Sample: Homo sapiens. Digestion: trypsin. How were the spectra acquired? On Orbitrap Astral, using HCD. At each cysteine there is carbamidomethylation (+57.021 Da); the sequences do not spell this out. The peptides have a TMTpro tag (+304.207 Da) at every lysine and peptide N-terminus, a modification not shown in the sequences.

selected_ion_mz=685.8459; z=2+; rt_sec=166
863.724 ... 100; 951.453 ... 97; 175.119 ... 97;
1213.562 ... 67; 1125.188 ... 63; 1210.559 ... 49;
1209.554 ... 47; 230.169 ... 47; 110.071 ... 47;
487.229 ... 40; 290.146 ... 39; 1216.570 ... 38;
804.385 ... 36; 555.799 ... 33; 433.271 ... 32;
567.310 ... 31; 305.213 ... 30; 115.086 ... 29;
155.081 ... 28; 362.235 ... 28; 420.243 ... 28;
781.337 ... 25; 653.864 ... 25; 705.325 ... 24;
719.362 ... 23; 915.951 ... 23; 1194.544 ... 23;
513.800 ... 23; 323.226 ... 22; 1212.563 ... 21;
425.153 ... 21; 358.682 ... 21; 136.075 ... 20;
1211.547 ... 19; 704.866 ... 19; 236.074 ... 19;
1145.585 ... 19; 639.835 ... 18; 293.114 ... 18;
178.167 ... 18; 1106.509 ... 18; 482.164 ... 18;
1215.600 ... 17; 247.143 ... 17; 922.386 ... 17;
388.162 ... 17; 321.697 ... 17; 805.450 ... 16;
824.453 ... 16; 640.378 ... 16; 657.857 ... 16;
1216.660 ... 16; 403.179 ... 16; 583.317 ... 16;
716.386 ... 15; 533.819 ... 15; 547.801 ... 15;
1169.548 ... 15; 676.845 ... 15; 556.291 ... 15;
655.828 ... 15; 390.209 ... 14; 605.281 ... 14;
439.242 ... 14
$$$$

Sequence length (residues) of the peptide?
Length: 10 residues.

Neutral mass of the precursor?
From (m/z − 1.00728) × 2 we get 1369.677 Da.

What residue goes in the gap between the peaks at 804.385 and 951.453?
A gap of 147.068 fits phenylalanine (F), residue mass 147.068.

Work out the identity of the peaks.
175.119 = y1 +R, 290.146 = y2 +D, 804.385 = y8, 951.453 = y9 +F, 420.243 = b1 +D, 567.310 = b2 +F, 824.453 = b5 +VAS, 676.845 = prec-H2O++, 305.213 = tag ion

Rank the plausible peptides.
  DFVASGAEDR | 99%

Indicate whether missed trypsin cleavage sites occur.
Missed cleavages: none.